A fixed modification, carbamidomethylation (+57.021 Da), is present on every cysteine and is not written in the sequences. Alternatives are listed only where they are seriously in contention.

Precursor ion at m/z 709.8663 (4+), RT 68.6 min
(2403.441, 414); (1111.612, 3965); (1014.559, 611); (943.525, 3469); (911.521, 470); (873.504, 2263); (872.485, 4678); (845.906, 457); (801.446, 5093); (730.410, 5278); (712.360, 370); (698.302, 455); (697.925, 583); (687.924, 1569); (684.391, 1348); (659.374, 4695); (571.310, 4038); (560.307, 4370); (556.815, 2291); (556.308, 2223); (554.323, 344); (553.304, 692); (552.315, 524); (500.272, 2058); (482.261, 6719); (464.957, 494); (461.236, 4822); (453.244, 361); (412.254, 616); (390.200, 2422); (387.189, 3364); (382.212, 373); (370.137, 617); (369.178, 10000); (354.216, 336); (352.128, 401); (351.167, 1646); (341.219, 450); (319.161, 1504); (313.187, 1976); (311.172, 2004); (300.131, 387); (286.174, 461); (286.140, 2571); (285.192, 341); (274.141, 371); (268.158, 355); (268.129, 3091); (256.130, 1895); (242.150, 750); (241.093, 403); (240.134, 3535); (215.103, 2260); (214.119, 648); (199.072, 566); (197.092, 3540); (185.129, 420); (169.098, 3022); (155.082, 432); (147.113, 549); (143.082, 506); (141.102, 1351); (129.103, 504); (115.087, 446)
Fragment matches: 115.087 int(AA-CO), 129.103 y(1)-H2O+, 141.102 int(PA-CO), 143.082 int(AA), 147.113 y(1)+, 169.098 int(PA), 185.129 int(IA), 197.092 b(2)-H2O+, 214.119 int(VN), 215.103 b(2)+, 240.134 int(PAA), 242.150 int(LQ), 256.130 int(TAT-H2O), 268.129 b(3)-H2O+, 274.141 int(TAT), 286.140 b(3)+, 286.174 int(ATI), 300.131 int(NGQ), 311.172 int(PAAA), 313.187 int(ALQ), 319.161 y(3)+, 341.219 int(LQV), 369.178 b(4)-H2O+, 382.212 int(PAAAA), 387.189 b(4)+, 390.200 y(4)+, 412.254 int(ALQV), 453.244 int(PAAAAA), 461.236 y(5)+, 482.261 b(5)-H2O+, 500.272 b(5)+, 553.304 b(6)-H2O+, 556.308 y(13)++, 556.815 y(13)++ M+1, 560.307 y(6)+, 571.310 b(6)+, 659.374 y(7)+, 684.391 b(7)+, 712.360 y(17)-H2O++, 730.410 y(8)+, 801.446 y(9)+, 872.485 y(10)+, 911.521 b(9)+, 943.525 y(11)+, 1014.559 y(12)+, 1111.612 y(13)+
Candidate peptides:
#1 [Acetyl]-ATATIALQVNGQQGGGSEPAAAAAVVAAGDK (prob. 99%)
Monoisotopic mass: 2835.4363 Da; Cleavages seen: 19 of 30; Protein: Poly(U)-binding-splicing factor PUF60 (PUF60, Q9UHX1); Protein positions: 2-32; Protein's organism: Homo sapiens; Residues the ladder does not order: A1-T2, Q8-V9, N10-E18, G29-D30

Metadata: The specimen is from Homo sapiens. Digestion: trypsin. The spectra were recorded with HCD fragmentation.